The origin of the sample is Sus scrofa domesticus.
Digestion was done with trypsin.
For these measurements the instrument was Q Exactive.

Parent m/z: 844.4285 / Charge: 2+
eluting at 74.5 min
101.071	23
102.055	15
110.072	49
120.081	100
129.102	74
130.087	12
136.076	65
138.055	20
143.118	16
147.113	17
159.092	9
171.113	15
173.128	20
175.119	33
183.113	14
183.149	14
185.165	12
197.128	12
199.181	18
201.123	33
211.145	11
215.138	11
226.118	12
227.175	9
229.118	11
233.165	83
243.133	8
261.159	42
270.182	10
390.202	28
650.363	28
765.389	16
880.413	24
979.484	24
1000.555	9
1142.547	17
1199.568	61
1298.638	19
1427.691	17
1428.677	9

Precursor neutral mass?
The expression (m/z − 1.00728) × 2 evaluates to 1686.842 Da.

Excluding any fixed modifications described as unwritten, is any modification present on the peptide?
No.

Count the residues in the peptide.
14 residues.

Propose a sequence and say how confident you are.
FIEVGYVDDTQFVR
ID confidence: probable

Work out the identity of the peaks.
y1 175.119; y5 650.363; y6 765.389; y7 880.413; y8 979.484; y9 1142.547; y10 1199.568; y11 1298.638; y12 1427.691; b2 261.159; b3 390.202; a2 233.165; int. EV-CO 201.123; int. IE-CO 215.138; int. EV 229.118; int. IE 243.133; immonium Q 101.071; immonium E 102.055; immonium F 120.081; immonium Y 136.076